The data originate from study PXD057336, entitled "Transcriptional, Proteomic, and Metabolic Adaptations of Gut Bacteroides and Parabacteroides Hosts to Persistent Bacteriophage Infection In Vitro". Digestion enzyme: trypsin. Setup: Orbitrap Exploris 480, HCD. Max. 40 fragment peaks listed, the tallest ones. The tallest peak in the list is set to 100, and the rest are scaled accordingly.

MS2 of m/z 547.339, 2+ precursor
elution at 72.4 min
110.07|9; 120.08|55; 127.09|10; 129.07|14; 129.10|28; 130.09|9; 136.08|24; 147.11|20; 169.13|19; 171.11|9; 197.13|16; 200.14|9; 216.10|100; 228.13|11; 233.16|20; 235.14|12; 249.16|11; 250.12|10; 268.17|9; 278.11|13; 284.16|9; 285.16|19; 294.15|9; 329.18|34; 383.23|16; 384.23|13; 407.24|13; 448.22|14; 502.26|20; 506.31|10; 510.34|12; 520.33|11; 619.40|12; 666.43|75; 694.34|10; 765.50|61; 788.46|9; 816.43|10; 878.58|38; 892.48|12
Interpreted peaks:
| m/z | ion |
|---|---|
| 110.07 | H immonium |
| 129.10 | y1-18 |
| 130.09 | y1-17 |
| 147.11 | y1 |
| 200.14 | internal-NL-28 |
| 216.10 | b2 |
| 228.13 | internal-NL |
| 294.15 | internal-GVH |
| 329.18 | b3 |
| 384.23 | internal-NLVG |
| 407.24 | internal-GVHL |
| 510.34 | y4 |
| 666.43 | y6 |
| 765.50 | y7 |
| 878.58 | y8 |
Match: TNLVGVHLLK
Match confidence: 99%
Chemical formula: C50H88N14O13 | Share of listed intensity explained: 54% | Bonds covered: 5 of 9 | Neutral mass: 1092.663 Da | Stretches of unproven order: T1-N2, G5-V6, H7-L9